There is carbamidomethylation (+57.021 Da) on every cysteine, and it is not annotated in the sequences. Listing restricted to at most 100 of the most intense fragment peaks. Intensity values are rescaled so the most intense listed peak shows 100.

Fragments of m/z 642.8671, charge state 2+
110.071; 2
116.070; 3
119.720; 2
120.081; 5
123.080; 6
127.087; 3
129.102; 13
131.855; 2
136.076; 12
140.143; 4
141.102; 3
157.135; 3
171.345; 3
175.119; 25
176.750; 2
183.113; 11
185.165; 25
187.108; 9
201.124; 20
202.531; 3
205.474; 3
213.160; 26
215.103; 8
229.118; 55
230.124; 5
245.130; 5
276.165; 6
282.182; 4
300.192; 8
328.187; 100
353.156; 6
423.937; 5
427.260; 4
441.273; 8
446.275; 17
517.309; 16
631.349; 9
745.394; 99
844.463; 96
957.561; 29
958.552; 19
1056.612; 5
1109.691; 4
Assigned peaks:
ion	m/z
y1	175.119
internal VL-CO	185.165
internal DV-CO	187.108
a2	201.124
internal VL	213.160
internal DV	215.103
b2	229.118
b2 iso1	230.124
y2	276.165
a3	300.192
b3	328.187
b4	441.273
y4	446.275
y5	517.309
y6	631.349
y7	745.394
y8	844.463
y10	1056.612
Possible peptides:
#1 LDVLVNNAGITR (99%)
Elemental formula: C55H97N17O18; Monoisotopic mass: 1283.7197 Da; Intensity explained: 78%; Bond coverage: 9 of 11; From protein: 3-oxoacyl-[acyl-carrier-protein] reductase (Synpcc7942_0684, Q31QF3); Protein's organism: Synechococcus elongatus; Observed mass: 1283.720 Da

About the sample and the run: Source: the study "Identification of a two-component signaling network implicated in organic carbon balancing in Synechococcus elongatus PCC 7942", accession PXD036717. Sample source (organism): Synechococcus elongatus PCC 7942 = FACHB-805. Conditions of this sample: strain: PCC 7942; material: cells; genotype: sucrose export strain (CscB-SPS); extract: streptavidin-enriched biotinylated proteins; comparison: ManS-APEX2 bait versus parent strain without fusion. Digestion: trypsin. Spectrometer: Q Exactive. The software merged each recognised isotope cluster into one peak at charge 1.